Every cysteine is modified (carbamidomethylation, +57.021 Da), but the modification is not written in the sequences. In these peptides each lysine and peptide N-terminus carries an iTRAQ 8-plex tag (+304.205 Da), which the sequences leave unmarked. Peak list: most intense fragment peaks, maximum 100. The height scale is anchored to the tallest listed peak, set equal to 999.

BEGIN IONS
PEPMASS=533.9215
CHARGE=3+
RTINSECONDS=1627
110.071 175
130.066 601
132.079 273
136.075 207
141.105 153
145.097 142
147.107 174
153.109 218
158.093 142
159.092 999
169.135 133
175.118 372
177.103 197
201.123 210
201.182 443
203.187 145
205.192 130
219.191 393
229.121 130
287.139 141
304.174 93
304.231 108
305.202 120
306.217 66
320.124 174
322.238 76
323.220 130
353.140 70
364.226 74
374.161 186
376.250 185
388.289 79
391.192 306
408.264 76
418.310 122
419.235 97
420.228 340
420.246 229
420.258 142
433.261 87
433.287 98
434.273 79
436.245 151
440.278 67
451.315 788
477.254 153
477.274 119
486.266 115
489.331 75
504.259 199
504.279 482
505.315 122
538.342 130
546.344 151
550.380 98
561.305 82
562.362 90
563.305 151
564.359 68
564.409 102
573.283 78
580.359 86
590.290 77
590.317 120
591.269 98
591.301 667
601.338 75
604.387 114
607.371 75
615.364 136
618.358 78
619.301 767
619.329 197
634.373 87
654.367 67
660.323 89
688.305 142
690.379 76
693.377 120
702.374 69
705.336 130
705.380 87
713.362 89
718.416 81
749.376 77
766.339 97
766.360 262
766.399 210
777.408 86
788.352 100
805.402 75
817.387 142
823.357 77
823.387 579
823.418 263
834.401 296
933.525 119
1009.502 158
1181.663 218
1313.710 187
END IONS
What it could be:
#1 DGNWGFDISER (near certain)
Elemental formula: C63[13C]7H102N19[15N]O23
Calculated monoisotopic mass: 1598.7632 Da
Error: -12.8 ppm
Bonds covered: 9 of 10
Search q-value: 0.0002
Precursor neutral mass: 1598.743 Da
Residues whose order the peaks leave open: S9-E10
Identified fragments:
159.09: immonium W
619.30: y5
591.30: b3
823.39: y7
504.28: y4
175.12: y1
391.19: y3
834.40: b5
766.36: y6
420.25: b1
374.16: y3-NH3
320.12: internal GFD
1009.50: y8
477.25: b2
563.31: a3
817.39: b5-NH3
158.09: y1-NH3
287.14: y2-NH3
486.27: y4-H2O
573.28: b3-H2O
805.40: y7-H2O

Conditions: The sample under study is from Arachis hypogaea. Protease for the digest: trypsin. The experiment used TripleTOF 5600 as its mass spectrometer.